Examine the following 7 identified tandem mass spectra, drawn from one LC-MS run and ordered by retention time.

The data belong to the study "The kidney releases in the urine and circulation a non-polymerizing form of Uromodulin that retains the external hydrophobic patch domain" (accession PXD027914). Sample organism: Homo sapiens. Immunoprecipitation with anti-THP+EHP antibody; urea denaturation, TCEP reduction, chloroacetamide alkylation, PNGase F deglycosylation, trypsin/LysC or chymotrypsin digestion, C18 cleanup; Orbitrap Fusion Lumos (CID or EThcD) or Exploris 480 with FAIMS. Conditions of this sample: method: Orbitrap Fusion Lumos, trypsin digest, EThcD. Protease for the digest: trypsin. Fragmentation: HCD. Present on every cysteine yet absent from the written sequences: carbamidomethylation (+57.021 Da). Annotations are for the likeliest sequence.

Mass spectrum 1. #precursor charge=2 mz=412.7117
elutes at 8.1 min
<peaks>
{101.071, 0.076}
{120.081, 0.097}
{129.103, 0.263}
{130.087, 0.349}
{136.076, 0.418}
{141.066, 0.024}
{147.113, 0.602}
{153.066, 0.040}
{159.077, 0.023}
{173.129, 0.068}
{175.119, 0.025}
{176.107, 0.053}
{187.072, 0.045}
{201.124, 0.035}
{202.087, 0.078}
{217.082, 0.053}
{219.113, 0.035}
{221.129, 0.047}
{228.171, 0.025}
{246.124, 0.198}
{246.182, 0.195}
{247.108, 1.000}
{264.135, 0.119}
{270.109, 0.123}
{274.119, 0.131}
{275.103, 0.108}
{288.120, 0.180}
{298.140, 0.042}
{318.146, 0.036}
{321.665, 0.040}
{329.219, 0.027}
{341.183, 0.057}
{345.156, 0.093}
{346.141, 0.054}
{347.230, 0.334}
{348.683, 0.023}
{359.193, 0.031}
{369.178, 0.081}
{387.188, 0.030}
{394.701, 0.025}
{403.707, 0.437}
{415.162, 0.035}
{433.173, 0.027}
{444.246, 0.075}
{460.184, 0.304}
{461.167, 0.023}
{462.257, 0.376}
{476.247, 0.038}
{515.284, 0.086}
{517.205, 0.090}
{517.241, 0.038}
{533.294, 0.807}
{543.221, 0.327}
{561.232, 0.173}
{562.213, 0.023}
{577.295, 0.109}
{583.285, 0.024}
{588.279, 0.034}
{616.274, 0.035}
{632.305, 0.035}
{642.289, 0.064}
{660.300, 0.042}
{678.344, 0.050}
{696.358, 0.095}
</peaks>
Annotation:
533.294 → y5
147.113 → y1
403.707 → prec-H2O++
136.076 → immonium Y
462.257 → y4
130.087 → y1-NH3
347.230 → y3
460.184 → b4-H2O
129.103 → y1-H2O
246.182 → y2
288.120 → internal ADT
561.232 → b5-H2O
274.119 → b2-H2O
270.109 → internal ADT-H2O
264.135 → a2
275.103 → b2-NH3
696.358 → y6
345.156 → b3-H2O
515.284 → y5-H2O
101.071 → a1
444.246 → y4-H2O
173.129 → internal TV-CO
346.141 → b3-NH3
217.082 → internal DT
678.344 → y6-H2O
187.072 → internal AD
660.300 → b6-H2O
201.124 → internal TV
387.188 → internal ADTV
329.219 → y3-H2O
228.171 → y2-H2O
348.683 → y6++
461.167 → b4-NH3
562.213 → b5-NH3
159.077 → internal AD-CO
Proposed peptides: {"QYADTVK": "99%"}
Residues whose order the peaks leave open: none

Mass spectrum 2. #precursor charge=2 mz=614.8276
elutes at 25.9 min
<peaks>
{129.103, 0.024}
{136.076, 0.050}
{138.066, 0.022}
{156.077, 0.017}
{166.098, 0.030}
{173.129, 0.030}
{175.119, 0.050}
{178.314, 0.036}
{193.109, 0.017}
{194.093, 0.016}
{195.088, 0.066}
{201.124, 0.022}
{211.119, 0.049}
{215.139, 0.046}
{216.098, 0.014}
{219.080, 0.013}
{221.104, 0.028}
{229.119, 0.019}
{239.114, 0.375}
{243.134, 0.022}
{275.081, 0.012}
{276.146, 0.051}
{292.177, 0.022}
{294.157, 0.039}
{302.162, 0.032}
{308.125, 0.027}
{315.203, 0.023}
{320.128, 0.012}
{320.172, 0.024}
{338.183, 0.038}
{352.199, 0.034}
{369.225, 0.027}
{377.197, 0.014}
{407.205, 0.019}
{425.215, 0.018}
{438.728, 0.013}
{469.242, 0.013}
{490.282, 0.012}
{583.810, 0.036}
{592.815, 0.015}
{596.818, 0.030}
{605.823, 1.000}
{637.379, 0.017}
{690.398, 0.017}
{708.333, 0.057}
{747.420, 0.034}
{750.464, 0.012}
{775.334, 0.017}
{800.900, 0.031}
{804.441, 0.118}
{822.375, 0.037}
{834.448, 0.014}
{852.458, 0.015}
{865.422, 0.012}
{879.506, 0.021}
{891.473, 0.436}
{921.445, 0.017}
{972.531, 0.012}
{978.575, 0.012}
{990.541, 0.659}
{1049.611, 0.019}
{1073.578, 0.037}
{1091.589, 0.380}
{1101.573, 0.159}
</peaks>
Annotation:
605.823 → prec-H2O++
990.541 → y10
891.473 → y9
1091.589 → y11
239.114 → b2
804.441 → y8
175.119 → y1
211.119 → a2
338.183 → b3
1073.578 → y11-H2O
747.420 → y7
173.129 → internal TV-CO
221.104 → b2-H2O
320.172 → b3-H2O
201.124 → internal TV
407.205 → b4-H2O
425.215 → b4
690.398 → y6
852.458 → b9
377.197 → y3
834.448 → b9-H2O
490.282 → y4
972.531 → y10-H2O
Proposed peptides: {"HTVSGGSLLMAR": "99%"}
Residues whose order the peaks leave open: S7-L8, M10-A11

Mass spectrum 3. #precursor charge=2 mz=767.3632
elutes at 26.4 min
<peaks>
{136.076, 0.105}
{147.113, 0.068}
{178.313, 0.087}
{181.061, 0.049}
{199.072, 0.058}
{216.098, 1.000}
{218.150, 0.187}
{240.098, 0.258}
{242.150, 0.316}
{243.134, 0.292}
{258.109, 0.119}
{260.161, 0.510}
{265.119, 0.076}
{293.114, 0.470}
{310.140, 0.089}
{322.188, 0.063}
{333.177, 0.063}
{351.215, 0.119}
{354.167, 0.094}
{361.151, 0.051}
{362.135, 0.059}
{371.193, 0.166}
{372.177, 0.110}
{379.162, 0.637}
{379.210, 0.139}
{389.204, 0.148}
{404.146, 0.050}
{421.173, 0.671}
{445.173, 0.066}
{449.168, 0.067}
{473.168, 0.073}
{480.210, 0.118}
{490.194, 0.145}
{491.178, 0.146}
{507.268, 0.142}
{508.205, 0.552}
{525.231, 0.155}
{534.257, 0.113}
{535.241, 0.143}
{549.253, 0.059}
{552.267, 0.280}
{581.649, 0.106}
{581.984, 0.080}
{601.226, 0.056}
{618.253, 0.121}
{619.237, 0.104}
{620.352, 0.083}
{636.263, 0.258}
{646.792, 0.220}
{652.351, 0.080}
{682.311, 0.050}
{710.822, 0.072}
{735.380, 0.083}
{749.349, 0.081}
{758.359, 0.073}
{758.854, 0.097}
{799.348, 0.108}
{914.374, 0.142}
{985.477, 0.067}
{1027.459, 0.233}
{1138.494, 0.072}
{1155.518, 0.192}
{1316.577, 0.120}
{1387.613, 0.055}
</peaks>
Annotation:
242.150 → b3
1027.459 → y9
646.792 → y11++
1155.518 → y10
218.150 → y2
507.268 → b5
914.374 → y8
379.210 → b4
1316.577 → b12
351.215 → a4
799.348 → y7
136.076 → immonium Y
758.854 → prec-NH3++
620.352 → b6
735.380 → b7
758.359 → prec-H2O++
1138.494 → y10-NH3
710.822 → y13++
147.113 → y1
985.477 → b9
333.177 → y3
549.253 → y5
1387.613 → b13
682.311 → y12++
Proposed peptides: {"LGAHQLDSYSEDAK": "99%"}
Residues whose order the peaks leave open: S8-Y9, S10-E11

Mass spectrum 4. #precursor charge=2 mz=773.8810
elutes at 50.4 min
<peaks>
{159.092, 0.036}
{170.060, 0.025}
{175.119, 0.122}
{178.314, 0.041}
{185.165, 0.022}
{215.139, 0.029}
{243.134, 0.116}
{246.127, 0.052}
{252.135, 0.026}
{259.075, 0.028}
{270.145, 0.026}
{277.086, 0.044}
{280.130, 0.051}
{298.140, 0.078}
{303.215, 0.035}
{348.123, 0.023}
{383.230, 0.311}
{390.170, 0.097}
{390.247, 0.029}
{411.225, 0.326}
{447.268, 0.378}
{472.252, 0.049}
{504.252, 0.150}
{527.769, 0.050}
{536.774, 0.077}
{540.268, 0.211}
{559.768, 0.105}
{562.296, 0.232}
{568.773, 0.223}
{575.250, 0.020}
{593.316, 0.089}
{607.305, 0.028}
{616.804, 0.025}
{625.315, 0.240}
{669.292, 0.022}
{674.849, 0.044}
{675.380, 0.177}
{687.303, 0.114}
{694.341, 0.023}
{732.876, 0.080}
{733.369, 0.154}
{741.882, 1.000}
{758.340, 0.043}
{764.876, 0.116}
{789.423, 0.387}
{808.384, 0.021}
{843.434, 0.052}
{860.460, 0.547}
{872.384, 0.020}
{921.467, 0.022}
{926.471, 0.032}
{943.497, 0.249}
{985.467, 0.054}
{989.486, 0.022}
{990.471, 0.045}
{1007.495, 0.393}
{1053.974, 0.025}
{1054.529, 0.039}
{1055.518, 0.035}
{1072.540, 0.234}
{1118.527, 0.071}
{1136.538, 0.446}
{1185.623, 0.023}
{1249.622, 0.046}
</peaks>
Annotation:
741.882 → prec-CH4SO++
860.460 → y8
1136.538 → y10
1007.495 → y9
789.423 → y7
447.268 → y4
411.225 → b4
383.230 → a4
943.497 → y9-CH4SO
625.315 → y11++
1072.540 → y10-CH4SO
562.296 → y5
568.773 → y10++
540.268 → b5
675.380 → y6
504.252 → y9++
175.119 → y1
764.876 → prec-H2O++
243.134 → internal IE
687.303 → b6
559.768 → y10-H2O++
390.170 → internal IEM(+15.99)
593.316 → y11-CH4SO++
298.140 → b3
536.774 → y10-CH4SO++
1118.527 → y10-H2O
985.467 → b9
843.434 → y8-NH3
280.130 → b3-H2O
472.252 → y9-CH4SO++
1249.622 → y11
990.471 → y9-NH3
674.849 → y12++
277.086 → internal EM(+15.99)
758.340 → b7
303.215 → y2
215.139 → internal IE-CO
390.247 → y3
259.075 → internal EM(+15.99)-H2O
270.145 → a3
616.804 → y11-NH3++
348.123 → internal EM(+15.99)A
694.341 → b7-CH4SO
1185.623 → y11-CH4SO
989.486 → y9-H2O
669.292 → b6-H2O
921.467 → b9-CH4SO
808.384 → b8-CH4SO
872.384 → b8
Proposed peptides: {"(-17.03)-QSVIEM(+15.99)ANLDGSKR": "99%"}
Residues whose order the peaks leave open: Q1-S2

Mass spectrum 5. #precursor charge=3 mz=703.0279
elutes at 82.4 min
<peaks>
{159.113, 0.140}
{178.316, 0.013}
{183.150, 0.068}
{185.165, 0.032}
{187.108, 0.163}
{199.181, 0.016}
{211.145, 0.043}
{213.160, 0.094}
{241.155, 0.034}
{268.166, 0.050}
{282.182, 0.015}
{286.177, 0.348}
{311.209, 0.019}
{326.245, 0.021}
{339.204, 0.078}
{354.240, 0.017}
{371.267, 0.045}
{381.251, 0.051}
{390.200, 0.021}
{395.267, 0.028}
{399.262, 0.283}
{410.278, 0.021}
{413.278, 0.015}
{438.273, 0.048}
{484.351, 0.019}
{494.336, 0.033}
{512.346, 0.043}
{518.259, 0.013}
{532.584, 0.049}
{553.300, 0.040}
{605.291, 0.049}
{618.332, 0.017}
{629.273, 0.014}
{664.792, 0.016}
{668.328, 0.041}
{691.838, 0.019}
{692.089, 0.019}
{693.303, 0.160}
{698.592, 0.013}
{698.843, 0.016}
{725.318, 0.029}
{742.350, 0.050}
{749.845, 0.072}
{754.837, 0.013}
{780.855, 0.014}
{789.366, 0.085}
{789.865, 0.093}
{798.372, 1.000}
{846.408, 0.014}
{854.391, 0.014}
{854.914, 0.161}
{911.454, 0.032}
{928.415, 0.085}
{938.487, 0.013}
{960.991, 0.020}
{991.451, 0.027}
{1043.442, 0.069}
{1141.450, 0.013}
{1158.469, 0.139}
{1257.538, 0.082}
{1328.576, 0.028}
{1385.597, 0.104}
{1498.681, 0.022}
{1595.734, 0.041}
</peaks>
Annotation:
798.372 → y15++
286.177 → b3
399.262 → b4
187.108 → b2
854.914 → y16++
693.303 → y13++
159.113 → a2
1158.469 → y10
1385.597 → y13
213.160 → internal VL
789.865 → y15-NH3++
789.366 → y15-H2O++
928.415 → y8
1257.538 → y11
339.204 → internal PLGA
749.845 → y14++
1043.442 → y9
183.150 → internal IP-CO
381.251 → b4-H2O
268.166 → b3-H2O
742.350 → y6
605.291 → y5
438.273 → internal PLGAV
371.267 → a4
211.145 → internal IP
512.346 → b5
1595.734 → y15
553.300 → internal PLGAVD
494.336 → b5-H2O
185.165 → internal VL-CO
911.454 → y17++
725.318 → y6-NH3
1328.576 → y12
1498.681 → y14
326.245 → internal VLI
390.200 → y3
960.991 → y18++
484.351 → a5
664.792 → y12++
846.408 → y16-NH3++
629.273 → y11++
518.259 → y4
1141.450 → y10-NH3
Proposed peptides: {"SVVLIPLGAVDDGEHSQNEK": "99%"}
Residues whose order the peaks leave open: S1-V2, G13-E14, N18-K20

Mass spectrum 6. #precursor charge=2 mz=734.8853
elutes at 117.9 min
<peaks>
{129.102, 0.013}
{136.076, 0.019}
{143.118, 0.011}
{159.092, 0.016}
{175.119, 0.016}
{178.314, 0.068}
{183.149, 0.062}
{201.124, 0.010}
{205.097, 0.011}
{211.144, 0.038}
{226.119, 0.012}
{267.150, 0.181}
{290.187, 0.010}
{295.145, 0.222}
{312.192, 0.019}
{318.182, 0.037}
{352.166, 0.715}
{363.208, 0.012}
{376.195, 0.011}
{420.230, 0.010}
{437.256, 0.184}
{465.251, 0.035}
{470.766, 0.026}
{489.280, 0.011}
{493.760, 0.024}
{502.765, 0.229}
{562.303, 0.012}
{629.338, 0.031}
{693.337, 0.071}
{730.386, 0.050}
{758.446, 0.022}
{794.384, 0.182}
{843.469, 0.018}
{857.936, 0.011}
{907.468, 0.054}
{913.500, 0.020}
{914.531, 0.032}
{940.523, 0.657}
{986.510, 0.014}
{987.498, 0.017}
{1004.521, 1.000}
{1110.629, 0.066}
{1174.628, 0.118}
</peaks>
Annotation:
1004.521 → y9
352.166 → b3
940.523 → y9-CH4SO
502.765 → y9++
295.145 → b2
437.256 → a4
794.384 → y7
267.150 → a2
1174.628 → y11
693.337 → y6
1110.629 → y11-CH4SO
183.149 → internal LP-CO
907.468 → y8
730.386 → y7-CH4SO
211.144 → internal LP
318.182 → internal FGL
465.251 → b4
629.338 → y6-CH4SO
470.766 → y9-CH4SO++
493.760 → y9-H2O++
312.192 → internal PIT
843.469 → y8-CH4SO
987.498 → y9-NH3
175.119 → y1
986.510 → y9-H2O
562.303 → b5
205.097 → internal FG
489.280 → y4
376.195 → y3
Proposed peptides: {"FFGLPITGM(+15.99)LNSR": "99%"}
Residues whose order the peaks leave open: G8-M9, N11-S12

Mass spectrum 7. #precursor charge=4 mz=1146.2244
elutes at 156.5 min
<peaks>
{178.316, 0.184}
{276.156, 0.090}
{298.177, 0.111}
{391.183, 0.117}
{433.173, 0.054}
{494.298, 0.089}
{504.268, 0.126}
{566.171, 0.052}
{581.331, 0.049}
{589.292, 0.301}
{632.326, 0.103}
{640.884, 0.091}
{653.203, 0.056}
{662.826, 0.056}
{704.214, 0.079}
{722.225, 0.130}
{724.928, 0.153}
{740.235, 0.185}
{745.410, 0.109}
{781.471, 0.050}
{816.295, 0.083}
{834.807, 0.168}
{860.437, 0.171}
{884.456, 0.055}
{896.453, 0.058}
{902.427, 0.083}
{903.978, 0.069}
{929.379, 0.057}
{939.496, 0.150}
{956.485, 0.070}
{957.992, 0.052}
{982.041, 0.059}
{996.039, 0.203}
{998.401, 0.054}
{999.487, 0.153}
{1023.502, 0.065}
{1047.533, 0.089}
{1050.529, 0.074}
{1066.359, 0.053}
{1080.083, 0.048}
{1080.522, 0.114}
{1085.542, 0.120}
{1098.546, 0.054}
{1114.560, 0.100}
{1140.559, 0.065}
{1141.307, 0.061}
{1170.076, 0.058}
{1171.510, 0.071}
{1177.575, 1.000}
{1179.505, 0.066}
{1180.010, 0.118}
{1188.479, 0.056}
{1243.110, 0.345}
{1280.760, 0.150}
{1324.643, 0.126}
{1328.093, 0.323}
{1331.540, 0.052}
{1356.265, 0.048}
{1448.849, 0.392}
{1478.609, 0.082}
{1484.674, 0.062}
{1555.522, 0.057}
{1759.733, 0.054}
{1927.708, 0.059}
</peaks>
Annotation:
1177.575 → y10
1328.093 → y22++
589.292 → y10++
740.235 → b7
860.437 → y7
722.225 → b7-H2O
1324.643 → y11
504.268 → y4
1180.010 → y19++ 13C
391.183 → y3
1080.522 → y9
298.177 → internal PLS
745.410 → y6
632.326 → y5
276.156 → y2
494.298 → internal PLSPV
1179.505 → y19++
1023.502 → y8
1484.674 → y12
1927.708 → b18
1555.522 → b15
653.203 → b6
662.826 → y11++
1759.733 → y14
433.173 → internal PGYD
1066.359 → b10
566.171 → b5
581.331 → internal PLSPVS
Proposed peptides: {"TCSGCSSPDNGGCSQLCVPLSPVSWECDCFPGYDLQLDEK": "90%"}
Residues whose order the peaks leave open: T1-C5, P8-N10, G11-Q15, L16-V18, P19-S21, P22-E26, C27-D28, E39-K40